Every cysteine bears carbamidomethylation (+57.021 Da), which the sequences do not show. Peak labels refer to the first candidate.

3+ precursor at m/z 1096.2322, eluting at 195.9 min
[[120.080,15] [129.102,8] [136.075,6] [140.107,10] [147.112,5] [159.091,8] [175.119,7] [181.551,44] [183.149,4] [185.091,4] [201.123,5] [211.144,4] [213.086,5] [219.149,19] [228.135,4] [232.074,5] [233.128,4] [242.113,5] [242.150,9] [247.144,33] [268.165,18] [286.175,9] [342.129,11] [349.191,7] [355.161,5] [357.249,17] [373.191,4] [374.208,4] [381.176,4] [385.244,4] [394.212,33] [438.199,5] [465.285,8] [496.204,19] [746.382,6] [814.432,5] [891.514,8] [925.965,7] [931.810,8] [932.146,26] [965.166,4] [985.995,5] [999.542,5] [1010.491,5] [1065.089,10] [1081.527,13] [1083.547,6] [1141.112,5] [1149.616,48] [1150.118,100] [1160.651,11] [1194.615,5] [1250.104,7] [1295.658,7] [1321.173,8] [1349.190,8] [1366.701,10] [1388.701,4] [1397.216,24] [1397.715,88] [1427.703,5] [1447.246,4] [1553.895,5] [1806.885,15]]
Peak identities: 175.119 -> y1 | 814.432 -> y14++ | 999.542 -> y18++ | 1150.118 -> y21++ | 1349.190 -> y25++ | 1397.715 -> y26++ | 1447.246 -> y27++ | 965.166 -> y27+++ | 247.144 -> b2 | 394.212 -> b3 | 1141.112 -> y21-H2O++ | 1388.701 -> y26-H2O++ | 219.149 -> a2 | 183.149 -> internal LP-CO | 185.091 -> internal DP-CO | 201.123 -> internal SI | 211.144 -> internal LP | 213.086 -> internal DP | 342.129 -> internal PED | 496.204 -> internal PGPED | 120.080 -> immonium F
Sequences that fit:
  FVFVPGPEDPGFGSILPRPPLAESITN(+0.98)EFR | medium, 70%
Measured neutral mass: 3285.675 Da

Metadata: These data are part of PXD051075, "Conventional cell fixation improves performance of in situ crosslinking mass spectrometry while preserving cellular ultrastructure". Species listed for the study: Escherichia coli and Homo sapiens. Sample details: strain: A549; material: cells; treatment: no fixation; dose: 1 mM labeling reagent; time: 30 min labeling; medium: Ham's F-12K with 10% FBS. Proteolysis: trypsin. Note that the data were acquired on Orbitrap Eclipse with HCD fragmentation.